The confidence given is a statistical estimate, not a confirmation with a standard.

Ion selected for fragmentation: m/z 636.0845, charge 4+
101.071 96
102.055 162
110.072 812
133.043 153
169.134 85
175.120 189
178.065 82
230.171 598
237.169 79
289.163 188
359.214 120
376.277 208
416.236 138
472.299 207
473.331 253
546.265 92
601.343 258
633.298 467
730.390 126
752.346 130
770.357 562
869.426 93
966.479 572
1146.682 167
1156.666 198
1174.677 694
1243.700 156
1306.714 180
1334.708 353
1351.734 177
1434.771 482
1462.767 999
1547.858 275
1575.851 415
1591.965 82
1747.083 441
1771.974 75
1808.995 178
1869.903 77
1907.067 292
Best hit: [TMT6plex]-ELEESK[TMT6plex]C[Carbamidomethyl]QIPVHSQENR (prob. 0.99)
Molecular formula: C101[13C]8H179N29[15N]2O36S; Mass error: +1.2 ppm; Explained intensity: 79%; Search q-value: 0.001; Protein match: Protein TANC1 (TANC1, Q9C0D5); Position in protein: 1802-1818; Residues whose order the peaks leave open: S5-K6, Q14-E15
Peak annotations: 1462.767 b(8), 110.072 immonium H, 1174.677 b(6), 230.171 whole tag, 966.479 y(8), 770.357 y(6), 1434.771 a(8), 633.298 y(5), 1575.851 b(9), 1334.708 b(7), 1547.858 a(9), 601.343 b(3), 472.299 b(2), 1156.666 b(6)-H2O, 175.120 y(1), 289.163 y(2), 1306.714 a(7), 1146.682 a(6), 102.055 immonium E, 133.043 immonium C(cam), 752.346 y(6)-H2O, 730.390 b(4), 359.214 b(1), 101.071 immonium Q, 869.426 y(7), 546.265 y(4), 1771.974 b(11)

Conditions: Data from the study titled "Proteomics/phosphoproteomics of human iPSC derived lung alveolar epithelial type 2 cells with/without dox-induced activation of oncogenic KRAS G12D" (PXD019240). This sample is of Homo sapiens origin. Conditions of this sample: strain: iPSC line with NKX2-1 GFP and SFTPC tdTomato reporters; material: iPSC-derived alveolar epithelial type 2 cells; genotype: doxycycline-inducible KRAS G12D in AAVS1; extract: whole proteome; tmt mix: doxycycline vs vehicle. For digestion, trypsin was used. Note that the instrument was Q Exactive HF-X. Note that fragments of known charge are reported as if singly charged.